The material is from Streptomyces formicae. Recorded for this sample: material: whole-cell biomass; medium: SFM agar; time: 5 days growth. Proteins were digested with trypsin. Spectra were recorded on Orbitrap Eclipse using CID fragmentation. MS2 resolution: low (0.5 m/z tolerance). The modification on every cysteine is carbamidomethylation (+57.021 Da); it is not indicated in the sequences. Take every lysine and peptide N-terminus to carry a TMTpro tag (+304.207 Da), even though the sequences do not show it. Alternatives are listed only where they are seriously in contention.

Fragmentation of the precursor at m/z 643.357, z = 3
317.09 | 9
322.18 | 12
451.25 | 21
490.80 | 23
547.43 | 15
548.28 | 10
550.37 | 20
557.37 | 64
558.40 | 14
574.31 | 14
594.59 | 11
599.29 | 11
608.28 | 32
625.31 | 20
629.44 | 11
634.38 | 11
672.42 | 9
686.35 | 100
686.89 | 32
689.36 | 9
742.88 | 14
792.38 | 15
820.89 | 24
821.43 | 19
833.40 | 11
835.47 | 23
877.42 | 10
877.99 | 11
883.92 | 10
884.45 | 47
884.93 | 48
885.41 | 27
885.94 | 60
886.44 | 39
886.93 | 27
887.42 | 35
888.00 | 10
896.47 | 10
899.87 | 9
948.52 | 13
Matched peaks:
mz,ion
557.37,y5
672.42,y6
835.47,y7
948.52,y8
317.09,b3++
490.80,b6++
547.43,b7++
686.35,b9++
742.88,b10++
792.38,b11++
820.89,b12++
877.42,b13++
833.40,b5-H2O
558.40,y5 13C
Leading candidate: GRDFAEIYDLVGIR, 99%
PTMs: only the fixed ones | Molecular formula: C81[13C]7H139N21[15N]2O25 | Share of listed intensity explained: 38% | Cleavages seen: 9 of 13 | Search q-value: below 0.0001 | Measured neutral mass: 1927.049 Da